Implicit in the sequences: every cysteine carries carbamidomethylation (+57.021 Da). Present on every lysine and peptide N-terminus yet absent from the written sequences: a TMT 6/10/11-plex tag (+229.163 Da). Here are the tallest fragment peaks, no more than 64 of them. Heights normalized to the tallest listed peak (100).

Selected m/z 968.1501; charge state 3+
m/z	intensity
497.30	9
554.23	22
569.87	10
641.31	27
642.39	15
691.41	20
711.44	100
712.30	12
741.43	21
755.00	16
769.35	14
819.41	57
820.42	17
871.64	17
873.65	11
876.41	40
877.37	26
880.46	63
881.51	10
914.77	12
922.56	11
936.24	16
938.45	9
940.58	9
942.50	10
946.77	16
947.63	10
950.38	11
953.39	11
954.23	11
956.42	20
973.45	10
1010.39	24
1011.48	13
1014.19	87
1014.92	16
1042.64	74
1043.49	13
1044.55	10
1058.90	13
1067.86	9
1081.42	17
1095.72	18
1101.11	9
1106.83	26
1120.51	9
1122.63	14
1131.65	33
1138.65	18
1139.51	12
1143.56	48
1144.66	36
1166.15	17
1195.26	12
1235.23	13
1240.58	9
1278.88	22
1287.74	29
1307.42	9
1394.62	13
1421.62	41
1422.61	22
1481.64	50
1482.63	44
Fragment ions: 497.30 y5, 554.23 y6, 641.31 y7, 712.30 y8, 769.35 y9, 953.39 y11, 1010.39 y12, 1138.65 y13, 569.87 y13 2+, 1421.62 y16, 711.44 y16 2+, 755.00 y17 2+, 880.46 y20 2+, 1014.19 y23 2+, 1042.64 y24 2+, 1235.23 y28 2+, 691.41 b5, 819.41 b6, 876.41 b7, 973.45 b8, 1143.56 b10, 1240.58 b11, 1394.62 b13, 1481.64 b14, 1131.65 b23 2+, 1287.74 b27 2+, 1120.51 y13-H2O, 1014.92 b20-H2O 2+, 1122.63 b23-H2O 2+, 1166.15 b24-H2O 2+, 956.42 b8-NH3 or y22-H2O 2+, 642.39 y7 13C, 820.42 b6 13C, 877.37 b7 13C, 1011.48 y12 13C, 1139.51 y13 13C, 1144.66 b10 13C, 1422.61 y16 13C, 1482.63 b14 13C
Proposed sequence: GFSGLQGPP(+15.99)GPPGSPGEQGPSGASGPAGPR
Match probability: 0.70
Runners-up: other - 0.30
Measured neutral mass: 2901.428 Da

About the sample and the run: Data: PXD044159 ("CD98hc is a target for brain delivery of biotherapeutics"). Sample from Homo sapiens. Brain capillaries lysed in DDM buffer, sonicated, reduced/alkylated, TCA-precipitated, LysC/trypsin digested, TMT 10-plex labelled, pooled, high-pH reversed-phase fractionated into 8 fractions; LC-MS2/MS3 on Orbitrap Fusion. Protease used: trypsin. For these measurements the instrument was Orbitrap Fusion and fragmentation was done by CID. Fragment m/z values are accurate only to about 0.5.